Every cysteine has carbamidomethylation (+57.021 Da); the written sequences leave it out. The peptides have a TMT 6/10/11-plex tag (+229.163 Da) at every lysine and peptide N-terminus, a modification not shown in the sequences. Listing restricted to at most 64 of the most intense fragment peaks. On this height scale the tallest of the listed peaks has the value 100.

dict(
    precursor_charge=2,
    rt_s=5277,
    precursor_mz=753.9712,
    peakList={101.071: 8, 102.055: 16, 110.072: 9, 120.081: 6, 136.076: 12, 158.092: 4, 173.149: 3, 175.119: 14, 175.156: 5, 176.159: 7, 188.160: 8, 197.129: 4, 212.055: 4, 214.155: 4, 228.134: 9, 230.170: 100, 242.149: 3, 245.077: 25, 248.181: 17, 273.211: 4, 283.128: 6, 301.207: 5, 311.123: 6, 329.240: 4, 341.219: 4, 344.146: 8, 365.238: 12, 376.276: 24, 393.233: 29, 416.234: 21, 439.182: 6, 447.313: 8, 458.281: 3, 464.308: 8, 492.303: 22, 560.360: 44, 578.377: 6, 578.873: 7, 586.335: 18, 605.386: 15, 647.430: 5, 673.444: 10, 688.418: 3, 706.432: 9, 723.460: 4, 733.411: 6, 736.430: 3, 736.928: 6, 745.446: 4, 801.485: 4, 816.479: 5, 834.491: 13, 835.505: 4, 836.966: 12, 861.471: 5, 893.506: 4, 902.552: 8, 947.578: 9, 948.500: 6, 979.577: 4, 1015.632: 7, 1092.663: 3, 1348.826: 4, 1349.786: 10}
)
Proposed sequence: YVLTQLPSK [99%]
Elemental formula: C65[13C]8H121N13[15N]2O18
Matched intensity: 51%
Bonds covered: 7 of 8
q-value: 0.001
Peptide ends: one end was not made by the enzyme
Peak identities:
* 101.071 = immonium Q
* 136.076 = immonium Y
* 230.170 = cleaved tag
* 365.238 = a1
* 376.276 = y1
* 393.233 = b1
* 464.308 = a2
* 492.303 = b2
* 560.360 = y3
* 605.386 = b3
* 673.444 = y4
* 688.418 = b4-H2O
* 706.432 = b4
* 816.479 = b5-H2O
* 834.491 = b5
* 902.552 = y6
* 947.578 = b6
* 1015.632 = y7

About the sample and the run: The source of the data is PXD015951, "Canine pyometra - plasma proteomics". Organism of origin: Canis lupus familiaris. Experimental condition: material: blood plasma. Digestion: trypsin. Which instrument? Q Exactive Plus.